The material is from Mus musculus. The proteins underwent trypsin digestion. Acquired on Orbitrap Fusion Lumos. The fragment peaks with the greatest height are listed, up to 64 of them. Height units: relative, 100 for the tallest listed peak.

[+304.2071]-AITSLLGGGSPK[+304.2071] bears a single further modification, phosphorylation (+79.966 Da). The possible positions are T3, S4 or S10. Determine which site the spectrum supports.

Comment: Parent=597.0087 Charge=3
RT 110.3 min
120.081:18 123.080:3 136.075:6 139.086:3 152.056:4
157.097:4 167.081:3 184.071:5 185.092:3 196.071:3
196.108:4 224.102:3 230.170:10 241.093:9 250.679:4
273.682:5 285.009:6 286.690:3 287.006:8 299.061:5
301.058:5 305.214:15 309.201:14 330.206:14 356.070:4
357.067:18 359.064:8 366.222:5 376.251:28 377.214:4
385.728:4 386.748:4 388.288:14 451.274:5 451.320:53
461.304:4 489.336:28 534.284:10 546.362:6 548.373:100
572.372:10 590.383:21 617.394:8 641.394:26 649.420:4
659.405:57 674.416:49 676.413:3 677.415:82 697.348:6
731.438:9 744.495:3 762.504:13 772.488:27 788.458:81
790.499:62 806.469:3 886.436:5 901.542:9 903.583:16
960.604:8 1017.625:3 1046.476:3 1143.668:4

The assignment to S10 agrees with b4 at 677.415, b5 at 790.499 and b6 at 903.583, while the assignment to S4 does not. S10 fits b3 at 590.383, b4 at 677.415 and b5 at 790.499; the alternative, T3, fails to. Site: S10. Peptide: [+304.2071]-AITSLLGGGS[+79.9663]PK[+304.2071].

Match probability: 99%
Peak annotations:
ion	m/z
y1	451.320
y2	548.373
y6	886.436
b1	376.251
b2	489.336
b3	590.383
b4	677.415
b5	790.499
b6	903.583
b7	960.604
b8	1017.625
y3-98	617.394
y3-98^2+	309.201
y4-98	674.416
y5-98	731.438
y5-98^2+	366.222
y6-98	788.458
y7-98	901.542
y7-98^2+	451.274
b3-18	572.372
b4-18	659.405
b5-18	772.488
b10-98	1143.668
a4	649.420
a5	762.504
intact tag	305.214